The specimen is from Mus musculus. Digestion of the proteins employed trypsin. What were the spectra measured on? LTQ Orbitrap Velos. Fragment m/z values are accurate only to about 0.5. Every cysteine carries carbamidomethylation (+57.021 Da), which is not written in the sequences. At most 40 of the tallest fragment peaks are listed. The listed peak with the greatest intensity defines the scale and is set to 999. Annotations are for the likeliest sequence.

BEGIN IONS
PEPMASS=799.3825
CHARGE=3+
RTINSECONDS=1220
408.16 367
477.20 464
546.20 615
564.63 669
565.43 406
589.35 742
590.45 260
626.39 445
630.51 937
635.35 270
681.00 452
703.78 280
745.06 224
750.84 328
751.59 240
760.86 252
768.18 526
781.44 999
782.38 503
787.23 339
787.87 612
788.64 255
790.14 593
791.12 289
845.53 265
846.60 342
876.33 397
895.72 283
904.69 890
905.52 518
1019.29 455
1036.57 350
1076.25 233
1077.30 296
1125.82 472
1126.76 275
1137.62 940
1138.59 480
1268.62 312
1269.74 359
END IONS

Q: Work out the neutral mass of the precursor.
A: It comes to 2395.126 Da, via (m/z − 1.00728) × 3.

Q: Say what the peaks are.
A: 589.35 y5, 590.45 y5 isotope, 630.51 b10 2+, 681.00 b11 2+, 703.78 y12 2+, 750.84 b19 3+, 760.86 b12 2+, 876.33 y8, 895.72 b15-H2O 2+, 904.69 b15 2+ or b7, 1019.29 b17 2+, 1036.57 y9, 1076.25 b18 2+, 1125.82 b19 2+, 1137.62 y10, 1138.59 y10 isotope, 1268.62 y11

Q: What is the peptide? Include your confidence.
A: RDVKEIYSHMTCATDTQNVK (prob. 99%)

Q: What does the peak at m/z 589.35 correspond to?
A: At m/z 589.35 the ion is y5, which denotes the last 5 residues (TQNVK), charge 1+.

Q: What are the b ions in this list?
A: b10, b11, b12, b17, b18 and b19.